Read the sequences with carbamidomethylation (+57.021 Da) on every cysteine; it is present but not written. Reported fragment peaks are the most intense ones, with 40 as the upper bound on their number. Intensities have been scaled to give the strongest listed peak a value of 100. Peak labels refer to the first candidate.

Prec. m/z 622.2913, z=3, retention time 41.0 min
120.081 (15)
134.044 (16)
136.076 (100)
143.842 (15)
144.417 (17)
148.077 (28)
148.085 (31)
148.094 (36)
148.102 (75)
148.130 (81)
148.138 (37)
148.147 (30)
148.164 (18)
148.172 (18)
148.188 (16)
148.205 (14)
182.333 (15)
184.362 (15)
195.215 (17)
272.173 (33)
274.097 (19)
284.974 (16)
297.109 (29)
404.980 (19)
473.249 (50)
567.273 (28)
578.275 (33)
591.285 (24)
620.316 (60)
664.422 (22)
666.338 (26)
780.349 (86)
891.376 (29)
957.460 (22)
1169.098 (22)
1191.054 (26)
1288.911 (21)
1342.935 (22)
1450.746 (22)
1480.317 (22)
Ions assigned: y2 at 272.17; y4 at 473.25; y5 at 620.32; y6 at 780.35; b5 at 567.27; b6 at 666.34; b9 at 957.46; y7-17 at 891.38; immonium F at 120.08; immonium Y at 136.08
Proposed peptides:
1) VLHGCVYGAQCFSNPR (confidence 0.90)
Modified residues: only the fixed ones; Chemical formula: C80H121N25O23S2; Cleavages seen: 7 of 15; From protein: Ral GTPase-activating protein subunit alpha-1 (RALGAPA1, Q6GYQ0); Taxon: Homo sapiens; Measured neutral mass: 1863.852 Da

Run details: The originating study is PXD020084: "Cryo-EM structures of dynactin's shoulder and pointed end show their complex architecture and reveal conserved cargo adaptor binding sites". The sample is from Homo sapiens. Recorded for this sample: run type: fraction series; material: purified dynactin complex from brain; treatment: BS3 crosslinking; dose: 1.5 mM BS3; time: 2 hours crosslinking at 4 °C; extract: strong cation exchange crosslink enrichment; fraction: SCX fractions 18-19. The protease here was trypsin. MS used: Orbitrap Fusion Lumos.